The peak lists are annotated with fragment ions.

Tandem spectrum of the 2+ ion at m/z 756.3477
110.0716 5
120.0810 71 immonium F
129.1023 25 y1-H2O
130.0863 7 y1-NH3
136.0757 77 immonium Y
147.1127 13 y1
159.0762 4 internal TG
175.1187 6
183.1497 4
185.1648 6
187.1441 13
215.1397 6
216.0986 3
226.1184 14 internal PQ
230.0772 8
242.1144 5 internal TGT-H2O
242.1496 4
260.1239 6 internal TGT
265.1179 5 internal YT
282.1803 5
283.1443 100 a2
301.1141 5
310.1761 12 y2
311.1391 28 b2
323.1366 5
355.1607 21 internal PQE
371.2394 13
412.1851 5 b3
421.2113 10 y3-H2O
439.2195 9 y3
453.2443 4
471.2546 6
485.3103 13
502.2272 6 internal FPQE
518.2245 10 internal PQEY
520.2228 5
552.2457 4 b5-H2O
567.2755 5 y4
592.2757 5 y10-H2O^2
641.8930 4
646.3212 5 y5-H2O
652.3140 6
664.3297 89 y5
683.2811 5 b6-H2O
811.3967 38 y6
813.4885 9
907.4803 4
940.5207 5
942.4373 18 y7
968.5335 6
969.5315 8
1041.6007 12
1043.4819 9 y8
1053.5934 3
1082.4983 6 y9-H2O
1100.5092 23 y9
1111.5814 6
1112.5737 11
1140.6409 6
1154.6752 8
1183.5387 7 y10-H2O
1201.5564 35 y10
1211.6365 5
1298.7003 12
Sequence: FYTGTMFPQEYK 0.99
Precursor error: +0.4 ppm; Explained intensity: 76%; Neutral mass: 1510.681 Da; Residues the ladder does not order: F1-Y2

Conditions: Sample from Maribacter sp. MAR_2009_72. Experimental condition: strain: MAR_2009_72 (DSM 29384); material: cells; medium: HaHa_100V with 0.3 g/L casamino acids; treatment: galactose; dose: 2 g/L; time: harvest at OD600 0.25. Cleavage enzyme: trypsin. Instrument: Q Exactive HF, HCD.